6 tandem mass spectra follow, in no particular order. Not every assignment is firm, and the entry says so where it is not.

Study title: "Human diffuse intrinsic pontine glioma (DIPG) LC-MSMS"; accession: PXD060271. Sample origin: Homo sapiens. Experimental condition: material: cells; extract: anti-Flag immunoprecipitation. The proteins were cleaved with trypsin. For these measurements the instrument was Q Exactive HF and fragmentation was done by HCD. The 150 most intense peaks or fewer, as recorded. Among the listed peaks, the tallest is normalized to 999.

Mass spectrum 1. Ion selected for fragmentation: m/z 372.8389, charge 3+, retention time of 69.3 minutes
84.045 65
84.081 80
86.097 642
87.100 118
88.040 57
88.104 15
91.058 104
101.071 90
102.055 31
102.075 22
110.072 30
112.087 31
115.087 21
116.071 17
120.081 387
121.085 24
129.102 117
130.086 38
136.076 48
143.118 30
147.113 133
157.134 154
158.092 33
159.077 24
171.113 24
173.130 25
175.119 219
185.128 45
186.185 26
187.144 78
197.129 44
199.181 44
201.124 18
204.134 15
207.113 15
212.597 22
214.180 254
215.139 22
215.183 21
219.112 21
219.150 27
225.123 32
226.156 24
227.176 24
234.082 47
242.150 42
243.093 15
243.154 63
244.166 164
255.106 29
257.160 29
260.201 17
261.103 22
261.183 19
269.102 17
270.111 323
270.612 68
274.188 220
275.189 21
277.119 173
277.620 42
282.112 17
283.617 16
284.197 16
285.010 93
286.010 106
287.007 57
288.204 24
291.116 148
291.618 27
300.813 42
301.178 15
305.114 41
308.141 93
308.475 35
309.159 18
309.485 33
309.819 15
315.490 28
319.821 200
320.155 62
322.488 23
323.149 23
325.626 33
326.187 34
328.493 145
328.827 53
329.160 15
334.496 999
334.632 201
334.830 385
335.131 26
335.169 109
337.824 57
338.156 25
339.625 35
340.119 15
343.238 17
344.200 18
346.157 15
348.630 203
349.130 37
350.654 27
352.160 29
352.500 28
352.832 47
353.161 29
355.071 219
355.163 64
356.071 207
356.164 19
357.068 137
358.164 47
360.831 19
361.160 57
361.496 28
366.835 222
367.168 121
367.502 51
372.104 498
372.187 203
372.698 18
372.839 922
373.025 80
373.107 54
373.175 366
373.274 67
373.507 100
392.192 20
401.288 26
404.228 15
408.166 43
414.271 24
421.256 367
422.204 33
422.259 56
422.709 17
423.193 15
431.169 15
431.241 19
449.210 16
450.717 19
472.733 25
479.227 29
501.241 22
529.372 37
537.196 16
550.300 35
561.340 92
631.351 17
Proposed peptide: DGTGVVEFVR with a calcium ion in place of two protons (+37.947 Da) (unlocalised) [50%]
What each peak is:
  175.119 y1
  274.188 y2
  421.256 y3
  422.204 y7^2+
  472.733 y8^2+
  315.490 y8^3+
  501.241 y9^2+
  334.496 y9^3+
  158.092 y1-17
  257.160 y2-17
  404.228 y3-17
  88.040 a1
  366.835 p-18^3+
  372.839 p^3+
  112.087 imm R-17
  120.081 imm F
  121.085 imm F isotope
  275.189 y2 isotope
  334.830 y9^3+ isotope
  367.168 p-18^3+ isotope
  367.502 p-18^3+ 2nd isotope
  373.175 p^3+ isotope
  373.507 p^3+ 2nd isotope
  422.259 y3 isotope
  422.709 y7^2+ isotope

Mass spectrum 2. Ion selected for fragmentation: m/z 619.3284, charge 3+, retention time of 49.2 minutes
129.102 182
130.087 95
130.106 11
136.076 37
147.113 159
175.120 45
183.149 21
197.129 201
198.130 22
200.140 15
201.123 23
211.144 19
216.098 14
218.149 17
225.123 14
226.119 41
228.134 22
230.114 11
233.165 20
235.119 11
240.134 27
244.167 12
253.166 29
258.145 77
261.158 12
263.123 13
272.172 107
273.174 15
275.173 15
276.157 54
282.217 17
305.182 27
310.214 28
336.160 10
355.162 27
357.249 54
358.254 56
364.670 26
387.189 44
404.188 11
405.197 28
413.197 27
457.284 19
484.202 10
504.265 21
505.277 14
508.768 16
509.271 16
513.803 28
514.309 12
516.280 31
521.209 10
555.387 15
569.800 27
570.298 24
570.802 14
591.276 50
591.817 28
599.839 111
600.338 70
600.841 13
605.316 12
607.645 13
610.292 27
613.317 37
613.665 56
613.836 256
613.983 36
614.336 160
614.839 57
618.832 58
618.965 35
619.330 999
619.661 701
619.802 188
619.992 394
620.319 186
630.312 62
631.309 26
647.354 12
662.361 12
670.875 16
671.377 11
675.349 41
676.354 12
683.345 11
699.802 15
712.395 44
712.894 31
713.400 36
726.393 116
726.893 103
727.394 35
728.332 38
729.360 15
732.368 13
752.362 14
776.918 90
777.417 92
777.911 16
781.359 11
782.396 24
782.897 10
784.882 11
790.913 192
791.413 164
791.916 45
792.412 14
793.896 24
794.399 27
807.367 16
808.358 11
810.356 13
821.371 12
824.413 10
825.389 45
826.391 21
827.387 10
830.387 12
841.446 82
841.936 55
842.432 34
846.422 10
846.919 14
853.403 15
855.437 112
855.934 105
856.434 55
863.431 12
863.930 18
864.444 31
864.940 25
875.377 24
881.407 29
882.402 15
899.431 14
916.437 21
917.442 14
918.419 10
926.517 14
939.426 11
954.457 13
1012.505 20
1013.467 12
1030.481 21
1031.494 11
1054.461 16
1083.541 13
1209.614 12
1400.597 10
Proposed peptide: LREFEGR[+14.0157]GGPLPQEEK [85%]
Mass error: +2.5 ppm
What each peak is:
  147.113 y1
  276.157 y2
  405.197 y3
  630.312 y5
  793.896 y14^2+
  675.349 b5
  732.368 b6
  508.768 b9^2+
  613.836 b11^2+
  662.361 b12^2+
  726.393 b13^2+
  790.913 b14^2+
  855.437 b15^2+
  129.102 y1-18
  130.087 y1-17
  258.145 y2-18
  387.189 y3-18
  784.882 y14-18^2+
  863.431 y15-17^2+
  253.166 b2-17
  605.316 b11-17^2+
  782.396 b14-17^2+
  846.422 b15-18^2+
  846.919 b15-17^2+
  647.354 a5
  613.317 p-18^3+
  619.330 p^3+
  355.162 int. PQE
  484.202 int. PQEE
  130.106 y1-18 isotope
  509.271 b9^2+ isotope
  614.336 b11^2+ isotope
  614.839 b11^2+ 2nd isotope
  619.661 p^3+ isotope
  619.992 p^3+ 2nd isotope
  676.354 b5 isotope
  726.893 b13^2+ isotope
  727.394 b13^2+ 2nd isotope
  782.897 b14-17^2+ isotope
  791.413 b14^2+ isotope
  791.916 b14^2+ 2nd isotope
  792.412 b14^2+ 3rd isotope
  794.399 y14^2+ isotope
  855.934 b15^2+ isotope
  856.434 b15^2+ 2nd isotope
  863.930 y15-17^2+ isotope

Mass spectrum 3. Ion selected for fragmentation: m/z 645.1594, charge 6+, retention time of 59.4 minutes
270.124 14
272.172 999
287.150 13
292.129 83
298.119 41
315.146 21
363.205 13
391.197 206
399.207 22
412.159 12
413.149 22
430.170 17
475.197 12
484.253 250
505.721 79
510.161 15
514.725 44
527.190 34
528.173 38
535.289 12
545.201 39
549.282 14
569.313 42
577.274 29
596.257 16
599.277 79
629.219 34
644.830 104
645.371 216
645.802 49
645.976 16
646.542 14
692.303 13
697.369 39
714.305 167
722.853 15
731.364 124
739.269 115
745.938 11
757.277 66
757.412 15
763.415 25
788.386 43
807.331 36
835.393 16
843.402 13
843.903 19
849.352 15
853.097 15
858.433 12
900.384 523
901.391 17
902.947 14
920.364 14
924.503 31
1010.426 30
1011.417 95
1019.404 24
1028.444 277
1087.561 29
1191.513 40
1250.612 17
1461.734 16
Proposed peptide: QDAVDYLTWTFLYRRMTQNPNYYNLQGISHR as its M+2 isotope [85%]
What each peak is:
  399.207 y3
  569.313 y5
  697.369 y6
  924.503 y8
  1087.561 y9
  1250.612 y10
  1461.734 y12
  731.364 y12^2+
  788.386 y13^2+
  902.947 y15^2+
  535.289 y9-18^2+
  722.853 y12-17^2+
  843.402 y14-18^2+
  843.903 y14-17^2+

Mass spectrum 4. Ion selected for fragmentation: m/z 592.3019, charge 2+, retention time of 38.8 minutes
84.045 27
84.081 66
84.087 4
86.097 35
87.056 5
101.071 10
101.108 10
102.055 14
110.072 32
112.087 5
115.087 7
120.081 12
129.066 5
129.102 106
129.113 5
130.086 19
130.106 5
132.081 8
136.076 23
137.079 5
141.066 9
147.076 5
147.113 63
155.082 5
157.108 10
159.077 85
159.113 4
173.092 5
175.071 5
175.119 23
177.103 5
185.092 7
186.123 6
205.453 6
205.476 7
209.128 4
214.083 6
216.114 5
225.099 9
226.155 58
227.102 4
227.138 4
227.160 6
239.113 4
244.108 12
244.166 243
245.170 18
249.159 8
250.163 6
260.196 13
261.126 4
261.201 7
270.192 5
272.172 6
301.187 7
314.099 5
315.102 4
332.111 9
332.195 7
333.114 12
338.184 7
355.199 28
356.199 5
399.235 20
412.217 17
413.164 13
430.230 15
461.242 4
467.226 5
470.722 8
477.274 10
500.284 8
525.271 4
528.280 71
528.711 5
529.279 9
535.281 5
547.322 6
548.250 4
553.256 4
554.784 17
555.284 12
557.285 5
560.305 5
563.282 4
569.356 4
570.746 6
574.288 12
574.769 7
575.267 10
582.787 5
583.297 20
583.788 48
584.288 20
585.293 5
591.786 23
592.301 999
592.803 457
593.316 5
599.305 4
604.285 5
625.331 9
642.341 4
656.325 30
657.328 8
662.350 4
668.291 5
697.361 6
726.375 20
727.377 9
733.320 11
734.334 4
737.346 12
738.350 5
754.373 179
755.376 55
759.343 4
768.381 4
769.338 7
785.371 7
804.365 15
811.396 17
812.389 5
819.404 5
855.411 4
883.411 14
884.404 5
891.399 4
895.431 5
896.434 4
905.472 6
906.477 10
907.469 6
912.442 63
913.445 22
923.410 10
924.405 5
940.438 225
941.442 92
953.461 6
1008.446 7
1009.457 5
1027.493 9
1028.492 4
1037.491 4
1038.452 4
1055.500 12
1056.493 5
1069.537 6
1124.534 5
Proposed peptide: RLEEPEE[+57.0215]PK [75%]
What each peak is:
  147.113 y1
  244.166 y2
  430.230 y3
  656.325 y5
  785.371 y6
  1027.493 y8
  270.192 b2
  399.235 b3
  528.280 b4
  625.331 b5
  754.373 b6
  940.438 b7
  470.722 b7^2+
  1037.491 b8
  129.102 y1-18
  130.086 y1-17
  226.155 y2-18
  227.138 y2-17
  412.217 y3-18
  737.346 b6-17
  923.410 b7-17
  129.113 a1
  500.284 a4
  726.375 a6
  912.442 a7
  583.297 p-18^2+
  583.788 p-17^2+
  592.301 p^2+
  227.102 int. EP
  413.164 int. PEE[+57.0215]
  84.045 imm E-18
  84.081 imm K-17
  86.097 imm L/I
  101.108 imm K
  102.055 imm E
  112.087 imm R-17
  130.106 y1-18 isotope
  227.160 y2-18 isotope
  245.170 y2 isotope
  529.279 b4 isotope
  584.288 p-17^2+ isotope
  592.803 p^2+ isotope
  657.328 y5 isotope
  727.377 a6 isotope
  738.350 b6-17 isotope
  755.376 b6 isotope
  913.445 a7 isotope
  941.442 b7 isotope
  1028.492 y8 isotope

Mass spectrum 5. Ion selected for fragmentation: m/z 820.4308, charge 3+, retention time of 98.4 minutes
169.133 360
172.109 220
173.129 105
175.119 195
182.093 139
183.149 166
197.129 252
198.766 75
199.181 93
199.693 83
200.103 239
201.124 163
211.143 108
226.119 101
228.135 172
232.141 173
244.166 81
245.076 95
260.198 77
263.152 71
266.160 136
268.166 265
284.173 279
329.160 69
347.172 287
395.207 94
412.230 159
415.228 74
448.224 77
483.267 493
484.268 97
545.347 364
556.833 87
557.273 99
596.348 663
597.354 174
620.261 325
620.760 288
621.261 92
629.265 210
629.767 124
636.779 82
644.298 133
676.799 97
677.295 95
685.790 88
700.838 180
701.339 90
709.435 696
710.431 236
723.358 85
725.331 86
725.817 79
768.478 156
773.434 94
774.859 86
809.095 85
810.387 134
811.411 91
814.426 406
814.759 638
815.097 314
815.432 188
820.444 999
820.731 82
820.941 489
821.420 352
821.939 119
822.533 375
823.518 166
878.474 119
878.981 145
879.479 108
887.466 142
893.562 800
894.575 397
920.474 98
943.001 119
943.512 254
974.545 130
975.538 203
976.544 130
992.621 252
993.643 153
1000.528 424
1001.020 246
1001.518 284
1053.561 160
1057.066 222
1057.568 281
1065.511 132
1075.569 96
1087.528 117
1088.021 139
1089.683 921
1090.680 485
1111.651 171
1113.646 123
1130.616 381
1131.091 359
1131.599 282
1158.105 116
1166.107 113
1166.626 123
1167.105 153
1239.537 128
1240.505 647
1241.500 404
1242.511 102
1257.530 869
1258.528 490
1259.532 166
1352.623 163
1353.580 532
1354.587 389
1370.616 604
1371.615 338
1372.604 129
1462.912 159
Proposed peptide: QAFLDELESSDLPVALLLAQHK and a sodium ion in place of a proton (+21.982 Da), position not fixed by the fragments [90%]
What each peak is:
  284.173 y2
  412.230 y3
  483.267 y4
  596.348 y5
  709.435 y6
  822.533 y7
  893.562 y8
  992.621 y9
  1089.683 y10
  545.347 y10^2+
  878.474 y16^2+
  943.001 y17^2+
  1000.528 y18^2+
  1057.066 y19^2+
  1130.616 y20^2+
  1166.107 y21^2+
  200.103 b2
  347.172 b3
  1257.530 b11
  1370.616 b12
  266.160 y2-18
  395.207 y3-17
  182.093 b2-18
  329.160 b3-18
  557.273 b5-18
  1239.537 b11-18
  1240.505 b11-17
  1352.623 b12-18
  1353.580 b12-17
  172.109 a2
  814.426 p-18^3+
  169.133 int. PV-28
  183.149 int. LP-28
  197.129 int. PV
  211.143 int. LP
  245.076 int. DE
  268.166 int. PVA
  484.268 y4 isotope
  597.354 y5 isotope
  710.431 y6 isotope
  814.759 p-18^3+ isotope
  815.097 p-18^3+ 2nd isotope
  815.432 p-18^3+ 3rd isotope
  878.981 y16^2+ isotope
  879.479 y16^2+ 2nd isotope
  1057.568 y19^2+ isotope
  1090.680 y10 isotope
  1241.500 b11-17 isotope
  1242.511 b11-17 2nd isotope
  1258.528 b11 isotope
  1259.532 b11 2nd isotope
  1354.587 b12-17 isotope
  1371.615 b12 isotope

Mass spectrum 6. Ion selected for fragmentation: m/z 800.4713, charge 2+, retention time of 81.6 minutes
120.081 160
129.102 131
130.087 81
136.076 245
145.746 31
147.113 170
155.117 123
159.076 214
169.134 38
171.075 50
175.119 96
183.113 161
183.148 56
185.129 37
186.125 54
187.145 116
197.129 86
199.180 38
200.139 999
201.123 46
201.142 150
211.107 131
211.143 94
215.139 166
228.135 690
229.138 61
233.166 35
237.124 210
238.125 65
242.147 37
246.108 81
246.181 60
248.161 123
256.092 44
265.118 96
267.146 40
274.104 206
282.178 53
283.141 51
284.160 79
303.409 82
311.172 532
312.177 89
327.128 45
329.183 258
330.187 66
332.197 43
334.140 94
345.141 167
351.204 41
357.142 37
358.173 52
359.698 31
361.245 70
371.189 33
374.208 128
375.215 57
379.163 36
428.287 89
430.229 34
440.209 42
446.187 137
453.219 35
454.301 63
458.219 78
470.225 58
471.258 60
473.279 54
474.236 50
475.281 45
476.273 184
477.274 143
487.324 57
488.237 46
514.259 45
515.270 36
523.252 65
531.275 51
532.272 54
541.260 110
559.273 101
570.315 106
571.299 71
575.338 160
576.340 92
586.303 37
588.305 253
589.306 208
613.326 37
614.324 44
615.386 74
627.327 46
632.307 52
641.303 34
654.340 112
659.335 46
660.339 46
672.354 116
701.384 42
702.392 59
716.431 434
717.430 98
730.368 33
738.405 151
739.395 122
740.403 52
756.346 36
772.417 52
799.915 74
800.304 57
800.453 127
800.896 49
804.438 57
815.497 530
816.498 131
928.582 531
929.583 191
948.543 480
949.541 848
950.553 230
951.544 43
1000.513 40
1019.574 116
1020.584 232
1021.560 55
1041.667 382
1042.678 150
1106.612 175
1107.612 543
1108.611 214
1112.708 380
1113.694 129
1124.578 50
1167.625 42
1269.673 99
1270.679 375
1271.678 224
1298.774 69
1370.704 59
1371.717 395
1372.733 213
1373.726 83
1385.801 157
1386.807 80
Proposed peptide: ITSE[+57.0215]ALLVTQQLVK [90%]
Mass error: +2.3 ppm
What each peak is:
  147.113 y1
  246.181 y2
  487.324 y4
  615.386 y5
  716.431 y6
  815.497 y7
  928.582 y8
  1041.667 y9
  1112.708 y10
  1298.774 y11
  1385.801 y12
  215.139 b2
  488.237 b4
  559.273 b5
  672.354 b6
  129.102 y1-18
  130.087 y1-17
  197.129 b2-18
  284.160 b3-18
  470.225 b4-18
  541.260 b5-18
  654.340 b6-18
  187.145 a2
  531.275 a5
  311.172 int. VTQ-18
  327.128 int. SE[+57.0215]A-18
  329.183 int. VTQ
  345.141 int. SE[+57.0215]A
  358.173 int. TQQ
  446.187 int. TSE[+57.0215]A
  471.258 int. TQQL
  312.177 int. VTQ-18 isotope
  330.187 int. VTQ isotope
  717.430 y6 isotope
  816.498 y7 isotope
  929.583 y8 isotope
  1042.678 y9 isotope
  1386.807 y12 isotope